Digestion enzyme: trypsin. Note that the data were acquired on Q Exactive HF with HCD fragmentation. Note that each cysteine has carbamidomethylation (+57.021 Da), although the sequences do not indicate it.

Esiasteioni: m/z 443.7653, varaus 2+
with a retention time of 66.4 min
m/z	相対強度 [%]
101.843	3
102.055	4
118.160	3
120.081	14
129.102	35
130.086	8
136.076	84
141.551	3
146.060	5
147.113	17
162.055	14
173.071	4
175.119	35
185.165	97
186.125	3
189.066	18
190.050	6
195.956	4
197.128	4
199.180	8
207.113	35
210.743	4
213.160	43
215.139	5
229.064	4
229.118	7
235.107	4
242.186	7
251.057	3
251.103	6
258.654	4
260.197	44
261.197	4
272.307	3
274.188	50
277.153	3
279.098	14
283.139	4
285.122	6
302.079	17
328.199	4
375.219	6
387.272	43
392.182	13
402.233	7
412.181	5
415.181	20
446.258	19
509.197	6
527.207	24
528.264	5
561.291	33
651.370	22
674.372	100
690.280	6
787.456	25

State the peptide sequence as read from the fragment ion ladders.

The neutral mass of the precursor (m/z 443.7653, 2+) is 885.516 Da.

y ions in order from the C-terminus, measured from water plus a proton (19.018):
y1 147.113: +128.095 = K
y2 260.197: +113.084 = L/I
y3 375.219: +115.022 = D
y4 446.258: +71.039 = A
y5 561.291: +115.033 = D
y6 674.372: +113.081 = L/I
y7 787.456: +113.084 = L/I
From the end of the y ladder to the whole peptide (MH+): 99.07 = V

Result: VLLDADLK, 885.517 Da (calculated). Note that the steps do not separate L from I.

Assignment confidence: 0.99
Marked peaks:
129.102: y1-18
130.086: y1-17
147.113: y1
185.165: a2
213.160: b2
229.118: int LD
242.186: y2-18
260.197: y2
375.219: y3
415.181: int LDAD
446.258: y4
561.291: y5
674.372: y6
787.456: y7